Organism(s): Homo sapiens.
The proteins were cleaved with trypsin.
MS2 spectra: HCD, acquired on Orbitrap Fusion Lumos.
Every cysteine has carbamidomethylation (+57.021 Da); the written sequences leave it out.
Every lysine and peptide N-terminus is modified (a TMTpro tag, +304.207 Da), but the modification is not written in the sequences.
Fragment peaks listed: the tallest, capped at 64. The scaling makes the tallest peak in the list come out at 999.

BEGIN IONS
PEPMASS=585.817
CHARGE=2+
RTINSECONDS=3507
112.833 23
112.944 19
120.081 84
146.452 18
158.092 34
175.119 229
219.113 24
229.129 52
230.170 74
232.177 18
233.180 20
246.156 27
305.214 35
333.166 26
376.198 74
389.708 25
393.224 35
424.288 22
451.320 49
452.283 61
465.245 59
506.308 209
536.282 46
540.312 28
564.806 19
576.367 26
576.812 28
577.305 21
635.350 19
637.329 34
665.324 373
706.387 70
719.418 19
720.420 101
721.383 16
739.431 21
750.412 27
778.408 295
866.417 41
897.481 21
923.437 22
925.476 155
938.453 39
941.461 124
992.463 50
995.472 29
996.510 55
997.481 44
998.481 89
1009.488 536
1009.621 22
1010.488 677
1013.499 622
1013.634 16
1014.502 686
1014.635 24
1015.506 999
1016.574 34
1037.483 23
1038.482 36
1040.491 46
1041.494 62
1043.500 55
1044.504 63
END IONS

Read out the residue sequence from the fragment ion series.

The precursor is at m/z 585.817, its charge is 2+, and its neutral mass is 1169.619 Da.

Reading the y ions from the C-terminus, with water plus a proton (19.018) as the start:
y1 175.119: +156.101 = R
y2 246.156: +71.037 = A
y3 393.224: +147.068 = F
y4 506.308: +113.084 = L/I
y5 635.350: +129.042 = E
y6 706.387: +71.037 = A
Last y -> MH+ (whole peptide): 464.24 = C(+57.02) with the terminal +304.21

b-ion ladder, read starting at the N-terminus, from a single proton (1.007):
b1 465.245: +464.238 = C(+57.02) with the terminal +304.21
b2 536.282: +71.037 = A
b3 665.324: +129.042 = E
b4 778.408: +113.084 = L/I
b5 925.476: +147.068 = F
b6 996.510: +71.034 = A
From: last b ion; to: whole peptide (MH+ - H2O); difference: 156.11 = R

Result: CAEIFAR, 1169.619 Da (calculated). The ladders do not distinguish L from I.

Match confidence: high
Identified fragments:
- 120.081: immonium F
- 158.092: y1-NH3
- 175.119: y1
- 229.129: y2-NH3
- 246.156: y2
- 305.214: cleaved tag
- 376.198: y3-NH3
- 393.224: y3
- 465.245: b1
- 506.308: y4
- 536.282: b2
- 576.812: prec-H2O++
- 577.305: prec-NH3++
- 635.350: y5
- 637.329: a3
- 665.324: b3
- 706.387: y6
- 750.412: a4
- 778.408: b4
- 897.481: a5
- 925.476: b5
- 996.510: b6